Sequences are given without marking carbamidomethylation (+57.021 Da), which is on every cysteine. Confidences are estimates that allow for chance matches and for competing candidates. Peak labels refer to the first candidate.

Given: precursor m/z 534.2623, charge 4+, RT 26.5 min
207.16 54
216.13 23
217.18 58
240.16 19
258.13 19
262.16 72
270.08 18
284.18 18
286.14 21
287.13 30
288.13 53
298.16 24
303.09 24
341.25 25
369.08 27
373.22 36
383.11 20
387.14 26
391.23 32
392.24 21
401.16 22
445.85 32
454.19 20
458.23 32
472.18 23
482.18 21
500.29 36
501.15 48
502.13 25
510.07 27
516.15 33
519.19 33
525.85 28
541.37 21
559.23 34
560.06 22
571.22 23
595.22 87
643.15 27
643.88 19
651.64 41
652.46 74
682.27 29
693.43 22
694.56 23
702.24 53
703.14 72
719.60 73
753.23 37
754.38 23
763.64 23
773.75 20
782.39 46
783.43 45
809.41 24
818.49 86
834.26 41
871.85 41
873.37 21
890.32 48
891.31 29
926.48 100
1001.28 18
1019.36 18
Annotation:
262.16,y2+
284.18,b3+
391.23,y3+
445.85,y7++
482.18,b5-H2O+
500.29,b5+
519.19,y4+
559.23,y9++ or b11++
571.22,b6+
595.22,y10++
651.64,y11++
682.27,y5+
702.24,y12++
753.23,y6+
754.38,y6+ isotope
782.39,y13++
873.37,y7-NH3+ or y15-H2O++
890.32,y7+
891.31,y7+ isotope
Top candidate: IAVSEACTNAVQHAYKEDK (prob. 99%)
PTMs: only the fixed ones
Chemical formula: C90H144N26O32S
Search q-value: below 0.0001
Protein match: Serine-protein kinase RsbW (rsbW, P17904)
Location: 45-63
Protein's organism: Bacillus subtilis
Precursor neutral mass: 2133.020 Da
Order taken from the database: I1-V3, S4-E5, A10-Q12, D18-K19

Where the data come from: The sample was sourced from Bacillus subtilis subsp. subtilis NCIB 3610 = ATCC 6051 = DSM 10. Experimental condition: strain: NCIB 3610; material: pellicle biofilm cells; time: 28 h. Digestion: trypsin. Fragmentation by HCD. Fragment masses are of low resolution, good to about 0.5 m/z.